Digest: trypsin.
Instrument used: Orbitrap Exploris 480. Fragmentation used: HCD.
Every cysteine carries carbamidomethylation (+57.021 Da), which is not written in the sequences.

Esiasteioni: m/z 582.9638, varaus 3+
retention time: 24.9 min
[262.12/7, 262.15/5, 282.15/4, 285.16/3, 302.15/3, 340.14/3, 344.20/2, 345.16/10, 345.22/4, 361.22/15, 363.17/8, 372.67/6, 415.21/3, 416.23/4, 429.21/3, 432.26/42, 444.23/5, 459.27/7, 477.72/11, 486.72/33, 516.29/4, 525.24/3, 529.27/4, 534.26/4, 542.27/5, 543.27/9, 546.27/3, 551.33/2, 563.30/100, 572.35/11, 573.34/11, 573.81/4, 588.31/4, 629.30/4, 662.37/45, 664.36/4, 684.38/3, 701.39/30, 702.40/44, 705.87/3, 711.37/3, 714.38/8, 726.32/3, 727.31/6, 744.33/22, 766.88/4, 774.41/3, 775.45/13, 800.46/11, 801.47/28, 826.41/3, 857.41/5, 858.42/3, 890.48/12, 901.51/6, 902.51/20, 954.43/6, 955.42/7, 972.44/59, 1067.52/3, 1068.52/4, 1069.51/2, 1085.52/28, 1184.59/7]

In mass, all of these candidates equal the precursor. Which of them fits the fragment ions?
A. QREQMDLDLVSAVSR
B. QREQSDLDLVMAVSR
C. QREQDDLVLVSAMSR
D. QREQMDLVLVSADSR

Candidate B, QREQSDLDLVMAVSR. Matching b and y ions: 5 for A, 20 for B, 3 for C and 3 for D.

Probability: 0.99
Assigned peaks:
| m/z | ion |
|---|---|
| 262.15 | y2 |
| 282.15 | y5^2+ |
| 285.16 | b2 |
| 302.15 | int(VMA) |
| 344.20 | y3-NH3 |
| 361.22 | y3 |
| 372.67 | b6^2+ |
| 429.21 | b7^2+ |
| 432.26 | y4 |
| 477.72 | b8-H2O^2+ |
| 486.72 | b8^2+ |
| 525.24 | b4-NH3 |
| 534.26 | b9-H2O^2+ |
| 542.27 | b4 |
| 543.27 | b9^2+ |
| 546.27 | y5-NH3 |
| 563.30 | y5 |
| 629.30 | b5 |
| 662.37 | y6 |
| 726.32 | b6-H2O |
| 727.31 | b6-NH3 |
| 744.33 | b6 |
| 775.45 | y7 |
| 857.41 | b7 |
| 890.48 | y8 |
| 954.43 | b8-H2O |
| 955.42 | b8-NH3 |
| 972.44 | b8 |
| 1067.52 | b9-H2O |
| 1085.52 | b9 |
| 1184.59 | b10 |
Likely also present: GGFTVELNGIR (2+, m/z 581.81): b3 262.12, b4 363.17, y4 459.27, y5 572.35, y6 701.39, y7 800.46, y8 901.51